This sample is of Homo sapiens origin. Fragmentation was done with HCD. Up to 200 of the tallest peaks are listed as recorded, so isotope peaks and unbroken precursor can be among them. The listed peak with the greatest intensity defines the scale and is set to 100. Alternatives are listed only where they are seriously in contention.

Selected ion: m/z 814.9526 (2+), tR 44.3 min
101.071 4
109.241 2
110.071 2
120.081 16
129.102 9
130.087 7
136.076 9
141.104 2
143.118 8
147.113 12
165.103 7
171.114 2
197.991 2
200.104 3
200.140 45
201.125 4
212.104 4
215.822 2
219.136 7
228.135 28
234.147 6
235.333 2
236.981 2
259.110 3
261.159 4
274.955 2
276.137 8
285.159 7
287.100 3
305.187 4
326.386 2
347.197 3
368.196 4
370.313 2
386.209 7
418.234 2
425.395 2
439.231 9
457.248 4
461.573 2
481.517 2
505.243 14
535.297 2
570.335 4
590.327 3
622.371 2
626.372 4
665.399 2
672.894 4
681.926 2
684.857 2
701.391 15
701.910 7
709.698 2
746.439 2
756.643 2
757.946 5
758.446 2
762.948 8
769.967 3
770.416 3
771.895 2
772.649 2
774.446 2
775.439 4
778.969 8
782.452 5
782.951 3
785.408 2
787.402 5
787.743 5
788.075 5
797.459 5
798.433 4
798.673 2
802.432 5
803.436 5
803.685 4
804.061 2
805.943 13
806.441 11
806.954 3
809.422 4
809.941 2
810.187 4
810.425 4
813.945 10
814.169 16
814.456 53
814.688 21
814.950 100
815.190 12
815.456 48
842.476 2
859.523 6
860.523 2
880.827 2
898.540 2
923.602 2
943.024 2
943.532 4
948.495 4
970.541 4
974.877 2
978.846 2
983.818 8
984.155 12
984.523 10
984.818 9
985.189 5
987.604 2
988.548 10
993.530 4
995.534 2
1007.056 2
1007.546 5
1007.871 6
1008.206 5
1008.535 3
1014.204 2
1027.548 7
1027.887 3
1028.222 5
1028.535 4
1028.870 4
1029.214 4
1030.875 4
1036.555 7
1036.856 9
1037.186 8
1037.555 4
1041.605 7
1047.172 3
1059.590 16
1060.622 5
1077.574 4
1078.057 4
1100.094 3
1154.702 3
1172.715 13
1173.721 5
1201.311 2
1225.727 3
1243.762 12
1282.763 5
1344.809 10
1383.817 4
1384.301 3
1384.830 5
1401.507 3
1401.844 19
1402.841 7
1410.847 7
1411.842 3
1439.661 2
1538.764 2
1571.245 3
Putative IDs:
1) NLGTALAELRTAAQ(+0.98)KA: confident, 99%
Chemical formula: C69H121N21O24 | Error: +0.8 ppm | Share of listed intensity explained: 21% | Bond coverage: 11 of 15 | Source protein: Talin-1 (TLN1, Q9Y490) | Protein positions: 1026-1041 | Species: Homo sapiens | Neutral mass: 1627.891 Da | Residues the ladder does not order: L9-R10, T11-A12, Q14-A16
Peak labels:
200.140: a2
228.135: b2
1059.590: y10
701.391: y14^2
805.943: p-H2O^2
806.441: p-H2O^2 isotope
988.548: y9
439.231: b5-H2O
285.159: b3
386.209: b4
859.523: y8
757.946: y15^2
457.248: b5
970.541: y9-H2O
201.125: y2-NH3
368.196: b4-H2O
672.894: y13^2
570.335: b6
347.197: y3
1225.727: y12-H2O
770.416: b8
590.327: y6
418.234: y4
622.371: y12^2
842.476: y8-NH3
758.446: y15^2 isotope
860.523: y8 isotope